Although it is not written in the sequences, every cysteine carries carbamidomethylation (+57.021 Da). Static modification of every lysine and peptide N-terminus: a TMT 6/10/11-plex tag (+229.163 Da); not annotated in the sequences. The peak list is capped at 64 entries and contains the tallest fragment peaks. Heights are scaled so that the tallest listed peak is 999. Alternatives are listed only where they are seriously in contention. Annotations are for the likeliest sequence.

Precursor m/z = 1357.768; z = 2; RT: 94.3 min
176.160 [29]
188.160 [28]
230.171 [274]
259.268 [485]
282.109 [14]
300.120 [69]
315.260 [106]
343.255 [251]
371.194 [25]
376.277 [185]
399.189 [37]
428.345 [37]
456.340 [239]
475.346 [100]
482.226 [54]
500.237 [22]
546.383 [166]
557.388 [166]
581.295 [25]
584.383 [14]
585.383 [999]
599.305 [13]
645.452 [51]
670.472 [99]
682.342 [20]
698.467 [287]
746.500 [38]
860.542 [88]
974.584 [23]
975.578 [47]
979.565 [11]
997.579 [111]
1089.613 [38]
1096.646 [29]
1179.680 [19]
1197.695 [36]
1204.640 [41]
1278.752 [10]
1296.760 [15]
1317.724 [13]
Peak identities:
376.277: y1 +K
475.346: y2 +V
546.383: y3 +A
645.452: y4 +V
746.500: y5 +T
860.542: y6 +N
974.584: y7 +N
1089.613: y8 +D
1204.640: y9 +N(+0.98)
1317.724: y10 +L
343.255: b1 +L
456.340: b2 +L
585.383: b3 +E
698.467: b4 +I
997.579: b7 +PSD
1096.646: b8 +V
1197.695: b9 +T
1296.760: b10 +V
979.565: b7-H2O
1179.680: b9-H2O
1278.752: b10-H2O
315.260: a1
428.345: a2
557.388: a3
670.472: a4
282.109: internal PSD-H2O
300.120: internal PSD
399.189: internal PSDV
500.237: internal PSDVT
599.305: internal PSDVTV
230.171: intact tag
Putative peptide: LLEIPSDVTVTLN(+0.98)DNNTVAVK [80%]; else LLEIPSDVTVTLNDN(+0.98)NTVAVK [5%]
Protein: Large ribosomal subunit protein uL6 (rplF, P46898) | Organism: Bacillus subtilis | Neutral mass: 2713.521 Da

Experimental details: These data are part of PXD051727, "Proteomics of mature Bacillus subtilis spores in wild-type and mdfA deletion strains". Species sampled: Bacillus subtilis PY79. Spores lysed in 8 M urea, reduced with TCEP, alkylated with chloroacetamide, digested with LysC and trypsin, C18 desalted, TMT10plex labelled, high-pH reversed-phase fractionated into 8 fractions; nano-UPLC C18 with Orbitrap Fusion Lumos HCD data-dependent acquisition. Sample conditions: strain: PY79; material: mature spores; extract: high pH reversed-phase peptide fraction; fraction: 4. Peptides were generated by digestion with trypsin.